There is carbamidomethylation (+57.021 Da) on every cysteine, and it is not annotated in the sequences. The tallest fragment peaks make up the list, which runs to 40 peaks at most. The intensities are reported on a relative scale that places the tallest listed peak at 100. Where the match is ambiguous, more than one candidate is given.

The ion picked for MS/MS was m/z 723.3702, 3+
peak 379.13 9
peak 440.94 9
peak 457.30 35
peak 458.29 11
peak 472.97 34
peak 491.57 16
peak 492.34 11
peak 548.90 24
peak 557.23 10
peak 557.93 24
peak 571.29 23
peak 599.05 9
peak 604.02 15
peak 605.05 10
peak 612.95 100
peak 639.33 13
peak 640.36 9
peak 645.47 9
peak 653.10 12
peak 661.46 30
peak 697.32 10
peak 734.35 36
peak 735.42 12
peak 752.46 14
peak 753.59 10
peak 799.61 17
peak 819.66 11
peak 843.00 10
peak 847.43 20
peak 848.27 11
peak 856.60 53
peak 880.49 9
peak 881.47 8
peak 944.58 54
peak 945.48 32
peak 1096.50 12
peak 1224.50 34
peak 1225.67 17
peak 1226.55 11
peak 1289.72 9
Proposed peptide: [Formyl]-RGHLFLQTDQPIYNPGQR, probability 0.85
Modifications: formylation on the N-terminus
Error: -1.6 ppm
Matched intensity: 78%
Order not shown by the fragments: R1-H3, L4-F5, P15-R18
Peak identities: 379.13 (b3); 440.94 (b7++); 457.30 (y4); 458.29 (y4 13C); 472.97 (y8++); 491.57 (b8++); 548.90 (b9++); 571.29 (y5); 604.02 (b10-H2O++ or b15+++); 612.95 (b10++); 639.33 (b5); 661.46 (b11++); 734.35 (y6); 752.46 (b6); 799.61 (b13++); 847.43 (y7); 848.27 (y7 13C); 856.60 (b14++); 880.49 (b7); 944.58 (y8); 945.48 (y8 13C); 1096.50 (b9); 1224.50 (b10); 1225.67 (b10 13C)

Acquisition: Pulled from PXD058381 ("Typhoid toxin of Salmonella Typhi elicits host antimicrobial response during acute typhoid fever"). Sample: Homo sapiens. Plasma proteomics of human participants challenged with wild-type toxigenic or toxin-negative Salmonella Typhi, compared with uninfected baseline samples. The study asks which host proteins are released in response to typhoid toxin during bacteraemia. Cleaved with trypsin. MS instrument: LTQ Orbitrap Elite | fragmentation: CID. Fragment m/z values are accurate only to about 0.5.